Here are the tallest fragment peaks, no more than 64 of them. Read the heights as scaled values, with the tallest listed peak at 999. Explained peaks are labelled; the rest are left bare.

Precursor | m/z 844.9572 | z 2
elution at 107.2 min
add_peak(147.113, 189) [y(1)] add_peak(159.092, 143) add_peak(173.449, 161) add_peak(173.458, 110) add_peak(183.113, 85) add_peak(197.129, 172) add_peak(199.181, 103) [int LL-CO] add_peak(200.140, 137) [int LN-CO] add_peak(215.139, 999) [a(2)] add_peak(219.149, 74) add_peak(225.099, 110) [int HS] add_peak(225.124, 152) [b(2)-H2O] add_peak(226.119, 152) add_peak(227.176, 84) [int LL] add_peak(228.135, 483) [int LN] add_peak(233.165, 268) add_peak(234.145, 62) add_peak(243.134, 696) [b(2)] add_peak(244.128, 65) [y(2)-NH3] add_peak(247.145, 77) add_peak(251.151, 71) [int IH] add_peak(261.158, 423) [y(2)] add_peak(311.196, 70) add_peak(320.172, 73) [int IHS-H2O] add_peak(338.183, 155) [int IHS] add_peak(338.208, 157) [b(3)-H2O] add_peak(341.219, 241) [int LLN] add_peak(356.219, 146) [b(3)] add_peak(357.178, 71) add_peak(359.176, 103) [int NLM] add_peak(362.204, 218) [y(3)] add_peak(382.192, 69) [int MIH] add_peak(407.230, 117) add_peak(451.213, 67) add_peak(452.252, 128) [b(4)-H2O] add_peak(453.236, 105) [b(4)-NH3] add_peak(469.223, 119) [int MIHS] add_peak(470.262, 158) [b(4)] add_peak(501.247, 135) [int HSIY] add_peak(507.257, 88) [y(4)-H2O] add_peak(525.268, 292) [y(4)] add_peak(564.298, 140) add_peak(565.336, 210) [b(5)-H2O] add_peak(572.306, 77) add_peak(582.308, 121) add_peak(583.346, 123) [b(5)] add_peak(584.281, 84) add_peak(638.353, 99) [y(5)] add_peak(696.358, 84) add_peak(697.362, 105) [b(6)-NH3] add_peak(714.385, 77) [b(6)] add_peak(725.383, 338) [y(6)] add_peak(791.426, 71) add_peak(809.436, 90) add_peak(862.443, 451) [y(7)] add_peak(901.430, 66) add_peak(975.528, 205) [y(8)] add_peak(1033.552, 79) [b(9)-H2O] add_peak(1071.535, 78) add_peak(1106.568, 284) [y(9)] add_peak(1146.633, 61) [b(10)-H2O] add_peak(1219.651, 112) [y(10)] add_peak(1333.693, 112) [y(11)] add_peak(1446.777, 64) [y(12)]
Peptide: ELLNLMIHSIYTNK [high, 99%]
Chemical formula: C76H125N19O22S | Intensity explained: 77% | Cleavages seen: 12 of 13 | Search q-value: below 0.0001 | Source protein: Chaperone protein HtpG (htpG, Q8RGH4) | Species: Fusobacterium nucleatum | Order not fixed by the main ion series: E1-L2

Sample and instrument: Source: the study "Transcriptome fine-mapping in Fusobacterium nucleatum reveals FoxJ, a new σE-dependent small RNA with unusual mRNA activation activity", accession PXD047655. The biological source of the sample is Fusobacterium nucleatum subsp. nucleatum ATCC 23726. Sample conditions: strain: ATCC 23726; material: cells; genome: NZ_CP028109.1. Proteolytic enzyme: trypsin. Fragment spectra were generated by HCD and measured on Orbitrap Fusion.